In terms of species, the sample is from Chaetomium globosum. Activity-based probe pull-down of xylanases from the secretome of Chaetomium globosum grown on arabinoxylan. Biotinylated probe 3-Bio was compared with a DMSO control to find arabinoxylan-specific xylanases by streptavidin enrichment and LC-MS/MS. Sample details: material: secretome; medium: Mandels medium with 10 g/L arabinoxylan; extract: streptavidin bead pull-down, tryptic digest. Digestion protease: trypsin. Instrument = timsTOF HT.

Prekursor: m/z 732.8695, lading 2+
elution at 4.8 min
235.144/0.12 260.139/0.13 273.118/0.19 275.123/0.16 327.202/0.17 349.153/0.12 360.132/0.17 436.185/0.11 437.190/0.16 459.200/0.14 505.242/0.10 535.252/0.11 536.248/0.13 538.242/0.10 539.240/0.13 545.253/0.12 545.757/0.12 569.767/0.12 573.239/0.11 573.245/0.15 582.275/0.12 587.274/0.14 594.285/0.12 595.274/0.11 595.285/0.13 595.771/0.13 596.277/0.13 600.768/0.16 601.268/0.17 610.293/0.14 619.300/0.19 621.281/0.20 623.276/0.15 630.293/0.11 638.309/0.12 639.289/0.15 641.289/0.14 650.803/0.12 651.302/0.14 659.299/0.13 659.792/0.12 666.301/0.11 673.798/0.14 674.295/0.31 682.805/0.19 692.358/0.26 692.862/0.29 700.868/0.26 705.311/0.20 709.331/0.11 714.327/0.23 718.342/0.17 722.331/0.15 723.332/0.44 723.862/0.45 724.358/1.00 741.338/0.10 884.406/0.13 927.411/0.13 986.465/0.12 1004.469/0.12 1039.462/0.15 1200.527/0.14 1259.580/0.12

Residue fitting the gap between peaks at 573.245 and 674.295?
Measured gap 101.050 versus residue mass 101.048: a match to threonine (T).

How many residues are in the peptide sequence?
It contains 13 residues.

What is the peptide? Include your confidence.
QVVVDHITNVM[Oxidation]GH, probability 98%

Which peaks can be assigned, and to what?
327.202 (b3); 360.132 (y3); 459.200 (y4); 569.767 (y10²⁺); 573.245 (y5); 610.293 (y11-H2O²⁺); 619.300 (y11²⁺); 674.295 (y6); 700.868 (precursor-CH4SO²⁺); 723.862 (precursor-H2O²⁺); 724.358 (precursor-NH3²⁺); 1039.462 (y9)

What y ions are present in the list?
y3, y4, y5, y6, y9, y10 and y11.

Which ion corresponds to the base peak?
m/z 724.358: precursor-NH3²⁺, the whole peptide after loss of ammonia.